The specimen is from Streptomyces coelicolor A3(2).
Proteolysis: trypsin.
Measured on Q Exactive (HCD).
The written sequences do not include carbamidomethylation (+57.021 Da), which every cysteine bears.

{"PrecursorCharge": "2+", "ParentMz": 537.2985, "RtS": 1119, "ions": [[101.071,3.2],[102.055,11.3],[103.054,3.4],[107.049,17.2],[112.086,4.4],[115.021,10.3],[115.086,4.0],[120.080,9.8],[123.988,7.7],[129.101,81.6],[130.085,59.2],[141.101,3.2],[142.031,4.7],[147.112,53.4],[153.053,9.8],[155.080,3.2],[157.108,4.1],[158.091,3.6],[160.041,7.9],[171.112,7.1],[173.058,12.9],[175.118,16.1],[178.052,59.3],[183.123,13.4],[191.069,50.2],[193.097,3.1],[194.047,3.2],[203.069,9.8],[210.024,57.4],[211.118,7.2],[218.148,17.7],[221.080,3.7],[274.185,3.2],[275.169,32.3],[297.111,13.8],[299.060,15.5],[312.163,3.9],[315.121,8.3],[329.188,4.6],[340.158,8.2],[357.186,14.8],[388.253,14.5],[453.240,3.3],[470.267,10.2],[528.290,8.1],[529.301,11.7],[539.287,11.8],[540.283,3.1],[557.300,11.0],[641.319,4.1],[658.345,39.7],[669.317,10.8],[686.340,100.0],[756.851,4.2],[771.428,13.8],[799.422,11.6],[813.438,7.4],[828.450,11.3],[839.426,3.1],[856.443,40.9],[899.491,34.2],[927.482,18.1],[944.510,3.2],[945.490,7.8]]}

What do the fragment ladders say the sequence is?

Precursor: m/z 537.2985; charge: 2+; neutral mass: 1072.582 Da.

Beginning at water plus a proton (19.018), read the y ions from the C-terminus:
y1 147.112: +128.094 = K
y2 218.148: +71.036 = A
y3 275.169: +57.021 = G
y4 388.253: +113.084 = L/I
Remaining mass between the last y ion and MH+: 685.34 = an unassigned stretch

b series, N-terminal residue first, counted from a proton (1.007):
b(n) 357.186: +356.179 = an unassigned stretch
b(n) 470.267: +113.081 = L/I
b(n) 557.300: +87.033 = S
b(n) 686.340: +129.040 = E
b(n) 799.422: +113.082 = L/I
b(n) 856.443: +57.021 = G
b(n) 927.482: +71.039 = A
Delta (MH+ - H2O - last b): 128.10 = K

Result: [gap 356.179]LSELGAK, incomplete where a mass is shown. Leu and Ile weigh the same, so both are written L.

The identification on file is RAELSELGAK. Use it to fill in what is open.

RAE weighs 356.181, for the gap of 356.179.
Peptide mass: 1072.588 Da (calculated).

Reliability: 99%
Annotated peaks: 147.112 [y1] | 218.148 [y2] | 275.169 [y3] | 388.253 [y4] | 357.186 [b3] | 470.267 [b4] | 557.300 [b5] | 686.340 [b6] | 799.422 [b7] | 856.443 [b8] | 927.482 [b9] | 129.101 [y1-H2O] | 130.085 [y1-NH3] | 211.118 [b2-NH3] | 340.158 [b3-NH3] | 453.240 [b4-NH3] | 539.287 [b5-H2O] | 669.317 [b6-NH3] | 839.426 [b8-NH3] | 329.188 [a3] | 529.301 [a5] | 658.345 [a6] | 771.428 [a7] | 828.450 [a8] | 899.491 [a9] | 528.290 [p-H2O(2+)] | 171.112 [LG internal] | 102.055 [imm(E)] | 112.086 [imm(R-NH3)]